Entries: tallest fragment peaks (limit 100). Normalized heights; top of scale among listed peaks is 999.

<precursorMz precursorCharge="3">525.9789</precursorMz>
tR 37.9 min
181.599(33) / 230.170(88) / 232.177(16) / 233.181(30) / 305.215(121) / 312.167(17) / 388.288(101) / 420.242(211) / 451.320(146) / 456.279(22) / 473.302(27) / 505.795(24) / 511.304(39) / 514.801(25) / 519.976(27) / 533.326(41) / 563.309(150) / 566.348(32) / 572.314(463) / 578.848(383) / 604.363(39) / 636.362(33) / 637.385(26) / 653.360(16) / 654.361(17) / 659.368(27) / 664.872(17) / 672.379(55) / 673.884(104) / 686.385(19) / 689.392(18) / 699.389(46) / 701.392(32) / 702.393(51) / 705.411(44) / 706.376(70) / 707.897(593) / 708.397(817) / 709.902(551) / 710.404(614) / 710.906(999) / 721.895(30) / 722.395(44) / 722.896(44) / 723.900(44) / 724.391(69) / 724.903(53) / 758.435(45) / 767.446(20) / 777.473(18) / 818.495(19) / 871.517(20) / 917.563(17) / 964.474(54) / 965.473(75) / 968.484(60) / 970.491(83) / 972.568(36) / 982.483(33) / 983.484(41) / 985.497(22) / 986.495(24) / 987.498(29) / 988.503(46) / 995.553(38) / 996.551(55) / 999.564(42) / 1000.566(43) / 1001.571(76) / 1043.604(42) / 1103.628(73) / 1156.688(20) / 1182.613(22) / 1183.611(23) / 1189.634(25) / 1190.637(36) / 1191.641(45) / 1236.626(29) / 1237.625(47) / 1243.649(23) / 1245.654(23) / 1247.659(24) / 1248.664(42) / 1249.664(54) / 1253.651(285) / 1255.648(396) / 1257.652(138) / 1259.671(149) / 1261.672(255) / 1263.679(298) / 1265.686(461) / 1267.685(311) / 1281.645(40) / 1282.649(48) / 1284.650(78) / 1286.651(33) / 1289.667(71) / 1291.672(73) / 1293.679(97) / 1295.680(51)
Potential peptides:
#1 [TMTpro]-DIATIVADK[TMTpro] with a sodium ion in place of a proton (+21.982 Da); the site is not settled, 0.40
Measured neutral mass: 1574.915 Da
Fragment annotation:
ion	m/z
y8^2+	578.848
b1	420.242
y1	451.320
whole tag	305.215
y4	758.435
b4	705.411
y7	1043.604
b2	533.326
b3	604.363
y6	972.568
y3	659.368
precursor-18^3+	519.976
y8	1156.688
y5	871.517
b5	818.495
b6	917.563

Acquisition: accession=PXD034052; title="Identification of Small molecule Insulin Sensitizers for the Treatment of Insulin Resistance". Species of origin: Mus musculus. Experimental condition: multiplex: pooled TMTpro-16plex channels of mixed experimental conditions. Digestion was done with trypsin. Acquisition details: instrument Orbitrap Eclipse, fragmentation HCD.